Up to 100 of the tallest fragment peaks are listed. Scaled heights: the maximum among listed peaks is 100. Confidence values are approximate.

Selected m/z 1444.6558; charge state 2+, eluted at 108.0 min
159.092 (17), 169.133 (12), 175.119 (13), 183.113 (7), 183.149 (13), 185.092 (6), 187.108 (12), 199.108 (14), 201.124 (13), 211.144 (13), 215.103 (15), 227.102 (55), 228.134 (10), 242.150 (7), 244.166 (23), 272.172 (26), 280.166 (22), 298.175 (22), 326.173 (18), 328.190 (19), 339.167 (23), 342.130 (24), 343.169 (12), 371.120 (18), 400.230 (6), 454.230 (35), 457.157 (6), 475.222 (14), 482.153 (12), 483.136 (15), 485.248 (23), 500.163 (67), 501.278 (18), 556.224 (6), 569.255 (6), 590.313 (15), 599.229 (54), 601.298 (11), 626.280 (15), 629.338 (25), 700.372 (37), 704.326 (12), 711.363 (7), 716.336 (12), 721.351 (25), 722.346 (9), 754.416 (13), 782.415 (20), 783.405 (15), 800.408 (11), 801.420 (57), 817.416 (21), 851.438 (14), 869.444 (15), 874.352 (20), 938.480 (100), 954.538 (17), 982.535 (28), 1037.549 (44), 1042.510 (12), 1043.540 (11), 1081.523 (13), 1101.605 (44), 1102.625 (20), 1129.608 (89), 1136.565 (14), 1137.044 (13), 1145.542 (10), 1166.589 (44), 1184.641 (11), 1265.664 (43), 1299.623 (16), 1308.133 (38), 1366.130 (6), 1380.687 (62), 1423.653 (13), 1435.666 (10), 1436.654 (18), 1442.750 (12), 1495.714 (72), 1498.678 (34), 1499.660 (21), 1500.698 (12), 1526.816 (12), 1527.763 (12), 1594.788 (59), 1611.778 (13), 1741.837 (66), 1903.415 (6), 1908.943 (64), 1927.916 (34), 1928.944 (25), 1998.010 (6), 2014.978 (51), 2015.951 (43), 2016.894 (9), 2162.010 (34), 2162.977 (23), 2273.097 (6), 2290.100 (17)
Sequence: (carb)-DDPEVQFSWFVDDVEVHTAQTQPR
Conf.: 85%
PTMs: carbamylation on the N-terminus | Theoretical neutral mass: 2887.3049 Da | Intensity explained: 57% | Bonds covered: 22 of 23 | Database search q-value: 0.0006
Annotation: 159.092 (imm W) | 175.119 (y1) | 187.108 (int VD-CO) | 199.108 (int PE-CO) | 215.103 (int VD) | 227.102 (int PE) | 228.134 (int VQ) | 272.172 (y2) | 326.173 (int PEV) | 328.190 (int VEV) | 342.130 (int DPE) | 371.120 (b3) | 400.230 (y3) | 454.230 (int PEVQ) | 482.153 (b4-H2O) | 500.163 (b4) | 501.278 (y4) | 599.229 (b5) | 601.298 (int PEVQF) | 629.338 (y5) | 700.372 (y6) | 783.405 (y7-H2O) | 801.420 (y7) | 874.352 (b7) | 938.480 (y8) | 1037.549 (y9) | 1081.523 (y18++) | 1137.044 (y19-NH3++) | 1145.542 (y19++) | 1166.589 (y10) | 1265.664 (y11) | 1299.623 (y22-NH3++) | 1308.133 (y22++) | 1380.687 (y12) | 1435.666 (p-H2O++) | 1495.714 (y13) | 1594.788 (y14) | 1741.837 (y15) | 1927.916 (y16) | 2014.978 (y17) | 2162.010 (y18) | 2290.100 (y19)

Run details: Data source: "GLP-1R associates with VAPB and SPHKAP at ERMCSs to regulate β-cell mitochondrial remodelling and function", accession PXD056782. This one is from Rattus norvegicus. The protease here was trypsin. Setup: Q Exactive, HCD.